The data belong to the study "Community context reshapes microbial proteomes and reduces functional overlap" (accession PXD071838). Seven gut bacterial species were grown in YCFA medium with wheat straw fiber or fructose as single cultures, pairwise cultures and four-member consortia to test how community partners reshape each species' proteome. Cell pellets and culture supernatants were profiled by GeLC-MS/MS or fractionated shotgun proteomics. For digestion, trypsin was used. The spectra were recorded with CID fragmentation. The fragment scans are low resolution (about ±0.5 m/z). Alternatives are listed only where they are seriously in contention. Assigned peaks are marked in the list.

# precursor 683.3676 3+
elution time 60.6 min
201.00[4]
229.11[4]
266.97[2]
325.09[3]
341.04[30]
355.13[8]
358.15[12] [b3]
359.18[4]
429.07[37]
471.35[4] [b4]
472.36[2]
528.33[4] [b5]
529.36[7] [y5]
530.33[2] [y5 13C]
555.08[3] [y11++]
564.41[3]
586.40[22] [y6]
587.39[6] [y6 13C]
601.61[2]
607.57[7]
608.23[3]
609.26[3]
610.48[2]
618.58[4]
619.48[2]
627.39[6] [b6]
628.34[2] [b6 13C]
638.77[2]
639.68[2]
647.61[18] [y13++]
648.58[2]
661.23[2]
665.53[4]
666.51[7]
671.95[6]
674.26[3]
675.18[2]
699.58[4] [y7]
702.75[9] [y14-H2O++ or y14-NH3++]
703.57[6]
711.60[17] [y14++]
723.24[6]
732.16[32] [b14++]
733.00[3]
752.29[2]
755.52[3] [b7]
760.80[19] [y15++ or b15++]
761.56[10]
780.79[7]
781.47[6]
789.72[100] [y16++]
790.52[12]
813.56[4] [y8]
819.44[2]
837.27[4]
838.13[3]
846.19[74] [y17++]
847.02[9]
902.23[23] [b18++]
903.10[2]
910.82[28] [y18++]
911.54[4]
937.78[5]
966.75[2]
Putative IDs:
1. DLEIGVQGQHASNLGGILAR: 0.99
Modified residues: none; Intensity explained: 63%; Bond coverage: 12 of 19; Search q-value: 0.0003; Organism: Butyrivibrio fibrisolvens; Observed mass: 2047.081 Da